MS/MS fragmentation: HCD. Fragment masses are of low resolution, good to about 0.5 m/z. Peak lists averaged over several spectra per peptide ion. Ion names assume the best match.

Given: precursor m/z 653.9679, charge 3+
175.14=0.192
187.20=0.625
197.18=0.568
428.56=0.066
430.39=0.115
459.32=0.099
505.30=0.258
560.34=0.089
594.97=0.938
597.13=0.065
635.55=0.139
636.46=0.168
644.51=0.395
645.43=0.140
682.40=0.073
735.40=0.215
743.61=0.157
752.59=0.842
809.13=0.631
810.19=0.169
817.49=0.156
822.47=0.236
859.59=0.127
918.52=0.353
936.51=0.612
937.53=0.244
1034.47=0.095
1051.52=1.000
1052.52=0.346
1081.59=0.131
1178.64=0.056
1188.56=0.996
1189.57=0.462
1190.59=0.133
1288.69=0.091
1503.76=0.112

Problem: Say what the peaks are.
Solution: 1051.52 y9, 1188.56 y10, 594.97 y10^2+, 752.59 y13^2+, 809.13 y14^2+, 187.20 a2, 936.51 y8, 197.18 b2-H2O, 1189.57 y10 iso1, 644.51 y11^2+, 1052.52 y9 iso1, 505.30 y4, 937.53 y8 iso1, 822.47 y7, 735.40 y6, 175.14 y1, 743.61 y13-H2O^2+, 635.55 y11-H2O^2+, 1503.76 y13, 1034.47 y9-NH3

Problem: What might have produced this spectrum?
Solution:
1. ITEISEVHDNSTEQDSR (99%)

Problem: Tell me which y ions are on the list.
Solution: y1, y4, y6, y7, y8, y9, y10, y11, y13 and y14.

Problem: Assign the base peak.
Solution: m/z 1051.52 corresponds to y9, i.e. the last 9 residues (DNSTEQDSR), charge 1+.

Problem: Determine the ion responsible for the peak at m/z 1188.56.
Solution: The identity of the m/z 1188.56 peak is y10: the last 10 residues (HDNSTEQDSR), charge 1+.